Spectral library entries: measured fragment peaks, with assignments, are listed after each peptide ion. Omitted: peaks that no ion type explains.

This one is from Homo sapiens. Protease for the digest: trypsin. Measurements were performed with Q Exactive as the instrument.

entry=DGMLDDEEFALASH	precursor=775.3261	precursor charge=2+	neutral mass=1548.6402
120.0810 <7> "imm(F)"
156.0768 <8> "y1"
243.1092 <12> "y2"
304.0962 <27> "b3"
314.1456 <14> "y3"
427.2302 <17> "y4"
498.2674 <19> "y5"
645.3369 <24> "y6"
903.4244 <23> "y8"
1018.4444 <50> "y9"
1133.4769 <100> "y10"
//
Chance of being right: 99%